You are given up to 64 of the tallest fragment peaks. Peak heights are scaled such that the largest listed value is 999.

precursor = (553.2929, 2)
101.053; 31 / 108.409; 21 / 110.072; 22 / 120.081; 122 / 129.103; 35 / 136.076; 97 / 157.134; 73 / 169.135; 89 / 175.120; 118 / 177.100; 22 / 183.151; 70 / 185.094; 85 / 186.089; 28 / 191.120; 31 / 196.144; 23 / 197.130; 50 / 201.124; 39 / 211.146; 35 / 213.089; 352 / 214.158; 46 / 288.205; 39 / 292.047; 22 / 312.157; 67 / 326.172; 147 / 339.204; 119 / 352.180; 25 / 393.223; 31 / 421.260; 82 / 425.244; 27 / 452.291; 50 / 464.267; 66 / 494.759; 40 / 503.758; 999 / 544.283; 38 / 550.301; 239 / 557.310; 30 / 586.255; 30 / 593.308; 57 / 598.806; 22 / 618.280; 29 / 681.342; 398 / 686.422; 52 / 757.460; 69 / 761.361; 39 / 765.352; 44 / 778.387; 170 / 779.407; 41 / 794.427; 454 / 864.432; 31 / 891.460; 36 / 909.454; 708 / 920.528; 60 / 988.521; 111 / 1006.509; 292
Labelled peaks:
* 120.081 = imm. F
* 169.135 = a2+
* 175.120 = y1+
* 185.094 = int(PD-CO)
* 197.130 = b2+
* 213.089 = int(PD)
* 312.157 = b3+
* 326.172 = int(PDL)
* 421.260 = y3+
* 425.244 = b4+
* 503.758 = y8++
* 544.283 = prec-H2O++
* 550.301 = y4+
* 586.255 = int(PDLME)
* 681.342 = y5+
* 794.427 = y6+
* 909.454 = y7+
* 1006.509 = y8+
Likeliest peptide: VPDLMEFVR (confidence 0.99)
Mods: none
Elemental formula: C50H80N12O14S
Calculated monoisotopic mass: 1104.5638 Da
Precursor mass error: +6.8 ppm
Explained intensity: 71%
Bonds covered: 7 of 8
Taxon: Acididesulfobacillus acetoxydans
Measured neutral mass: 1104.571 Da
Order not fixed by the main ion series: F7-V8

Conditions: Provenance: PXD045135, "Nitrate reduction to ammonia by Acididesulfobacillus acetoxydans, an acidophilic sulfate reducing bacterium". The sample under study is from Acididesulfobacillus acetoxydans. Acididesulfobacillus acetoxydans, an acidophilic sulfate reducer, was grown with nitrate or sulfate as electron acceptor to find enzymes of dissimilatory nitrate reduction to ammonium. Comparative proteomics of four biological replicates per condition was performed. Conditions of this sample: strain: DSM 29876; material: cells; medium: anoxic basal medium with glycerol and yeast extract; time: mid-exponential phase; treatment: nitrate as electron acceptor (20 mM nitrate). Proteins were proteolysed with trypsin. Instrument and fragmentation method: Orbitrap Exploris 480, HCD.